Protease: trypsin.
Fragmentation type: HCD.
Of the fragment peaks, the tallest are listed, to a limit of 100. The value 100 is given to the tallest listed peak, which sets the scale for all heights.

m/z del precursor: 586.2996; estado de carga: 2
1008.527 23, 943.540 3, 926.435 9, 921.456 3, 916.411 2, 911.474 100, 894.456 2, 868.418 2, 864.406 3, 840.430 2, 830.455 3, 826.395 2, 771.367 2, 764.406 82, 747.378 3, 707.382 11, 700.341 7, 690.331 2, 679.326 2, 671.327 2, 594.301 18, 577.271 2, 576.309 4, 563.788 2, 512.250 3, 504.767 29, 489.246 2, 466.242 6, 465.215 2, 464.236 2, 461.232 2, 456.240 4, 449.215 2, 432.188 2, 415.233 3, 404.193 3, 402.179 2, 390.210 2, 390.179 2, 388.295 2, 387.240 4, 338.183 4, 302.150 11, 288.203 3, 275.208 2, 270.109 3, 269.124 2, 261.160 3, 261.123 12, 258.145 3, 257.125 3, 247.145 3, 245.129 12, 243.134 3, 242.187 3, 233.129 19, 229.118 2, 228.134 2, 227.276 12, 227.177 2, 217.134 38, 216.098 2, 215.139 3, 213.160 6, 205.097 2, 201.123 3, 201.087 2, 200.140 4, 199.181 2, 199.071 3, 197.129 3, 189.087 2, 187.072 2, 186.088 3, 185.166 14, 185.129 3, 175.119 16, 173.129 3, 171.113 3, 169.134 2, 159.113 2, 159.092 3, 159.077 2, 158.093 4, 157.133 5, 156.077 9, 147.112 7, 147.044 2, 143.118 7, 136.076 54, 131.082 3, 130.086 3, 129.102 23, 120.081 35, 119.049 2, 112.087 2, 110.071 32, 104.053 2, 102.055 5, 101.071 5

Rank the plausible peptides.
* YPFGLQQYR | 99%

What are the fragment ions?
101.071 is Q immonium | 112.087 is R-NH3 immonium | 120.081 is F immonium | 136.076 is Y immonium | 143.118 is GL-CO internal | 158.093 is y1-NH3 | 171.113 is GL internal | 175.119 is y1 | 205.097 is FG internal | 217.134 is PF-CO internal | 233.129 is a2 | 245.129 is PF internal | 257.125 is QQ internal | 261.123 is b2 | 302.150 is PFG internal | 338.183 is y2 | 390.179 is b3-H2O | 415.233 is PFGL internal | 449.215 is y3-NH3 | 456.240 is y7++ | 465.215 is b4 | 466.242 is y3 | 504.767 is y8++ | 577.271 is y4-NH3 | 594.301 is y4 | 707.382 is y5 | 747.378 is y6-NH3 | 764.406 is y6 | 894.456 is y7-NH3 | 911.474 is y7 | 1008.527 is y8

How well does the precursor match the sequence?
With a calculated m/z of 586.2984, the error comes to +2.1 ppm.